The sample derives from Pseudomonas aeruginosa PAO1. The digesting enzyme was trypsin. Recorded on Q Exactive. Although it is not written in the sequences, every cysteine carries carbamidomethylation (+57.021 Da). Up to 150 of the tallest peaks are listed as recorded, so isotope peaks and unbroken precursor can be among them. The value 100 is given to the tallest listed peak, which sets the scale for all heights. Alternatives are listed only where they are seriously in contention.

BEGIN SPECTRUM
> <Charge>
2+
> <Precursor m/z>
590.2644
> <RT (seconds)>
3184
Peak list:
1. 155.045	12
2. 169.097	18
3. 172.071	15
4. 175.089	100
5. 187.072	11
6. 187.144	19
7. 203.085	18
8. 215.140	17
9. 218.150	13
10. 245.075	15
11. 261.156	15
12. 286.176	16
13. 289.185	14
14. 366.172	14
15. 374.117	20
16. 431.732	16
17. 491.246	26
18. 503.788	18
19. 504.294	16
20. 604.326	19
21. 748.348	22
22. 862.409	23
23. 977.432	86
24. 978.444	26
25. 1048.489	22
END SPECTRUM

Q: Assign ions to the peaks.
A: 175.09 [a2], 187.07 [internal AD], 203.09 [b2], 218.15 [y2], 245.08 [internal DE], 289.19 [y3], 374.12 [internal DEE], 491.25 [y5], 604.33 [y6], 862.41 [y8], 977.43 [y9], 978.44 [y9 M+1], 1048.49 [y10]

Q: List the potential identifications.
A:
1. MADEELSDAAK (prob. 99%)

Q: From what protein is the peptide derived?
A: non-specific serine/threonine protein kinase (PA4673.16, C6JW54), residues 160 to 170.